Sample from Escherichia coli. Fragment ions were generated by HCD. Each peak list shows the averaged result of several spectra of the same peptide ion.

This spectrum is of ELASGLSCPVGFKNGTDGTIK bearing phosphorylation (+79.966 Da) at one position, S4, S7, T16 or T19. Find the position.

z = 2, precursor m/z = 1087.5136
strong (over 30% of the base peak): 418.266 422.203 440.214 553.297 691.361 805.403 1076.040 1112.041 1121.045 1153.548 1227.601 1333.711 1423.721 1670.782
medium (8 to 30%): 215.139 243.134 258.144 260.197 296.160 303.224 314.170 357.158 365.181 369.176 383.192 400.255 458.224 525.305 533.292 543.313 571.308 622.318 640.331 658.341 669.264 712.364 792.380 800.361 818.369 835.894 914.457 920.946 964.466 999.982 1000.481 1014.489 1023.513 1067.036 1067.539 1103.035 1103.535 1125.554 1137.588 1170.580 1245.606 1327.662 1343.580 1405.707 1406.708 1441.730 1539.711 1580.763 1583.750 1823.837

Checked against b5 at 458.224 and b6 at 571.308: S7 fits, no fit for S4. ion(s): y7 at 691.361, y8 at 805.403 and y13 at 1333.711 | fits: S7 | does not fit: T16. A modification at S7 accounts for y4 at 418.266, y7 at 691.361 and y8 at 805.403, whereas one at T19 does not. Answer: S7 (ELASGLS(+79.97)CPVGFKNGTDGTIK).

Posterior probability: 0.98
Assignments:
260.197: y2
418.266: y4
533.292: y5
691.361: y7
805.403: y8
1137.588: y11
1333.711: y13
243.134: b2
314.170: b3
458.224: b5
571.308: b6
400.255: y4-H2O
296.160: b3-H2O
383.192: b4-H2O
440.214: b5-H2O
553.297: b6-H2O
640.331: b7-H3PO4
215.139: a2
543.313: a6
258.144: internal SGL
357.158: internal CPVG